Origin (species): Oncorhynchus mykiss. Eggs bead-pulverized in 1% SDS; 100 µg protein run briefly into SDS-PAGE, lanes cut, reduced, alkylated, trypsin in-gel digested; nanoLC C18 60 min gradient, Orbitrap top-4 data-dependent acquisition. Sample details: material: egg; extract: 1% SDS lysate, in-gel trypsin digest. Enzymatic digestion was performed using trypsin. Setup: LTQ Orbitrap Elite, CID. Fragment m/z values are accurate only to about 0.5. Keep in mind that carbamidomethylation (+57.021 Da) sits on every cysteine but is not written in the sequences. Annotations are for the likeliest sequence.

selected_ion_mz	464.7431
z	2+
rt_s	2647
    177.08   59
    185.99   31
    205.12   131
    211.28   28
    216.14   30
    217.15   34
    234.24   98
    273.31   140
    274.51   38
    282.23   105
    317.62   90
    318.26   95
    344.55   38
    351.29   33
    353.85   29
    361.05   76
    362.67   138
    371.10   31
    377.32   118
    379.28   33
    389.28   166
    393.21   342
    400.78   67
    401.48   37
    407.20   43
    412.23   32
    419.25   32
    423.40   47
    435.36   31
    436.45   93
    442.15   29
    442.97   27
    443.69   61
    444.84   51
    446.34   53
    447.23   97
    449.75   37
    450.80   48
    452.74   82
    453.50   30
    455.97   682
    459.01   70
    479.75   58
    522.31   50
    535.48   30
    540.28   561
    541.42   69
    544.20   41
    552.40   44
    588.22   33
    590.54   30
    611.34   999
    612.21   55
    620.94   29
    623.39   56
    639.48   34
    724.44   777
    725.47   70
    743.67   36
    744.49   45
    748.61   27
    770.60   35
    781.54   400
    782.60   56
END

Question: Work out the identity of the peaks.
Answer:
377.32	y(3) +TEK
540.28	y(4) +Y
611.34	y(5) +A
724.44	y(6) +L
362.67	y(6)²⁺
781.54	y(7) +G
205.12	b(2) +FG
318.26	b(3) +L
389.28	b(4) +A
552.40	b(5) +Y
522.31	y(4)-H2O
177.08	a(2)
455.97	precursor-H2O²⁺
541.42	y(4) isotope
612.21	y(5) isotope
725.47	y(6) isotope
782.60	y(7) isotope

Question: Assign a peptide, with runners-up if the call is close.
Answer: FGLAYTEK, 0.99

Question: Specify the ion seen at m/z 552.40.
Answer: At m/z 552.40: b(5), corresponding to the first 5 residues (FGLAY), charge 1+.

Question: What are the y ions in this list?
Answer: y3, y4, y5, y6 and y7.